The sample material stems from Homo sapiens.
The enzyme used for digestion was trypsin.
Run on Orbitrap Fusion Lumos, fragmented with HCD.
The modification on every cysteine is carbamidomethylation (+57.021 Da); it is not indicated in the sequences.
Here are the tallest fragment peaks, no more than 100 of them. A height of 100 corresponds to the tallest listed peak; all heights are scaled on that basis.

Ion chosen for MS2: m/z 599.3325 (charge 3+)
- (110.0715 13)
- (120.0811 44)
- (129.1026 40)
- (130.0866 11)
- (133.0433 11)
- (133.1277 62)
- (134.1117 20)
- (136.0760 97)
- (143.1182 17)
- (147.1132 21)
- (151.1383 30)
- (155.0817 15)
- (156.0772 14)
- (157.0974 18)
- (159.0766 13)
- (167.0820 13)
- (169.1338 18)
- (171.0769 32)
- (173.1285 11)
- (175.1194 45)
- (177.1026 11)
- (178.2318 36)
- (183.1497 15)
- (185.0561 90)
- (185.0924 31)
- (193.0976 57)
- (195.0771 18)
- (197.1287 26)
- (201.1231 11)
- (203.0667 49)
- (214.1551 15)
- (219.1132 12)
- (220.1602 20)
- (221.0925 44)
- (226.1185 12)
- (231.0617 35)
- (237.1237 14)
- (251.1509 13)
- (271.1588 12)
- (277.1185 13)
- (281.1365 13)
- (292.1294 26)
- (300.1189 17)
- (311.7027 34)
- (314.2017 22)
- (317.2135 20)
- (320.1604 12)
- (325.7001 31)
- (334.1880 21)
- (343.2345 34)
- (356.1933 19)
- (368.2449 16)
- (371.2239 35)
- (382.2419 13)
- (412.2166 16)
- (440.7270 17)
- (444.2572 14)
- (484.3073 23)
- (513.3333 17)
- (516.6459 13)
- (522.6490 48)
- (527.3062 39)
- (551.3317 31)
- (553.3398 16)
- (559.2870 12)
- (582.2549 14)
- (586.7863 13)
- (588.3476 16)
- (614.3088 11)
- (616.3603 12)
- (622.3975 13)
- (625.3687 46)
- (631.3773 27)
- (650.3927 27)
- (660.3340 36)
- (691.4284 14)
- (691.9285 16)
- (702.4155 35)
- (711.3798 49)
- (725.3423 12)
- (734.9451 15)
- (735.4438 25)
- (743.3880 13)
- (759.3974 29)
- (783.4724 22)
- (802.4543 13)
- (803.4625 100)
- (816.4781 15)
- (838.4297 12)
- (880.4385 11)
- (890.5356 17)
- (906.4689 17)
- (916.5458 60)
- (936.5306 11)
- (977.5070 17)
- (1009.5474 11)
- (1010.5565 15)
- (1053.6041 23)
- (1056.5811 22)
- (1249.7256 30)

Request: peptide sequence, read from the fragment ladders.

The precursor's neutral mass is 1794.976 Da, given m/z 599.3325 and charge 3+.

y series, read from the C-terminus, beginning at water plus a proton (19.018):
y1 151.1383: +132.1205 = K(+4.03)
y2 314.2017: +163.0634 = Y
y3 371.2239: +57.0222 = G
y4 484.3073: +113.0834 = L/I
y5 631.3773: +147.0700 = F
y6 702.4155: +71.0382 = A
y7 803.4625: +101.0470 = T
y8 916.5458: +113.0833 = L/I
y9 1053.6041: +137.0583 = H
y11 1249.7256: +196.1215 = a gap, perhaps P + V
Between the last y ion and the whole peptide (MH+): 546.26 = a gap, left open

b series | from N-terminus | start H+ (1.007):
b2 231.0617: +230.0544 = a mass that would fit D + D
b(n) 743.3880: +512.3263 = a gap, left open

b 231.0617 plus y 1249.7256 differs from the neutral mass plus two protons by 316.20 = a gap, left open

The steps fix <gap 230.0544><gap 316.20><gap 196.1215>HLTAFLGYK[Label:2H(4)], where a mass stands for residues that they leave open. L stands for leucine or isoleucine, which have the same mass.

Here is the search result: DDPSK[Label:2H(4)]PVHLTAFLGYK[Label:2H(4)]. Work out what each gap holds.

DD accounts for the 230.0544 gap (calc. 230.054).
PSK[Label:2H(4)] accounts for the 316.20 gap (calc. 316.205).
PV accounts for the 196.1215 gap (calc. 196.121).
Its calculated mass is 1794.976 Da, and the precursor gives 1794.976.

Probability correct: 99%
Matched peaks: 803.4625: y(7) | 136.0760: immonium Y | 133.1277: y(1)-H2O | 916.5458: y(8) | 203.0667: a(2) | 522.6490: y(14) 3+ | 625.3687: y(11) 2+ | 120.0811: immonium F | 527.3062: y(9) 2+ | 231.0617: b(2) | 371.2239: y(3) | 702.4155: y(6) | 151.1383: y(1) | 1249.7256: y(11) | 631.3773: y(5) | 650.3927: int PSK[Label:2H(4)]PVH | 735.4438: y(13) 2+ isotope | 1053.6041: y(9) | 484.3073: y(4) | 314.2017: y(2) | 783.4724: y(14) 2+ | 334.1880: int PVH | 317.2135: int PSK[Label:2H(4)] | 134.1117: y(1)-NH3 | 513.3333: int PSK[Label:2H(4)]PV | 300.1189: a(3) | 440.7270: b(8) 2+ | 691.9285: y(12) 2+ isotope | 734.9451: y(13) 2+ | 691.4284: y(12) 2+ | 110.0715: immonium H | 743.3880: b(7) | 320.1604: int TAF | 616.3603: y(11)-H2O 2+